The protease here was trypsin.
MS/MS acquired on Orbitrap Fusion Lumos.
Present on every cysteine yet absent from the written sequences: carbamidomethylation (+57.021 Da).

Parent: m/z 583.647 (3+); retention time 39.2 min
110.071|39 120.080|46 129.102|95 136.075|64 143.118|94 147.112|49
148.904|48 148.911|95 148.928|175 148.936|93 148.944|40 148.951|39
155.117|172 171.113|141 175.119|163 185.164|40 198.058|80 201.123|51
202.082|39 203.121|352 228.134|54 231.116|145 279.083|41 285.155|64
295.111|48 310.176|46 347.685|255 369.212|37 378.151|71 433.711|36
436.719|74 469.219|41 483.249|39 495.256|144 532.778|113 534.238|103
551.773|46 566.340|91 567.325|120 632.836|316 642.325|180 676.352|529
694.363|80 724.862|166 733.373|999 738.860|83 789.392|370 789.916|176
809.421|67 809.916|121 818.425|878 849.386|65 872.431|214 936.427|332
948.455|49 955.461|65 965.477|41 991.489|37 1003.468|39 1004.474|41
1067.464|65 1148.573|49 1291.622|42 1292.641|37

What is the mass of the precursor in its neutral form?
1747.919 Da [(m/z − 1.00728) × 3].

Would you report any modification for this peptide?
None.

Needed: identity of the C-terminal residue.
Arginine, i.e. R.

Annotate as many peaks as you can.
733.373 → y13++
818.425 → y15++
676.352 → y12++
632.836 → y11++
347.685 → y5++
789.916 → y14++
724.862 → y13-NH3++
175.119 → y1+
171.113 → b2+
809.916 → y15-NH3++
532.778 → y9++
143.118 → a2+
694.363 → y5+
809.421 → y15-H2O++
849.386 → y7-NH3+
285.155 → int. GIN
228.134 → int. IN
201.123 → int. VT
1148.573 → y10-NH3+
948.455 → y8-NH3+
120.080 → imm F
965.477 → y8+
483.249 → y8++
202.082 → int. NS
433.711 → y7++

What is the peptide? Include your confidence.
IGINSVTVVGDTRFDR (99%)
Likely interfering peptide: VMM[Oxidation]FFGQYK, 2+, precursor 583.77. Ions: y1+ 147.112, b2+ 231.116, y2+ 310.176, b3+ 378.151, y4+ 495.256, y5+ 642.325, y6+ 789.392, y7+ 936.427, y8+ 1067.464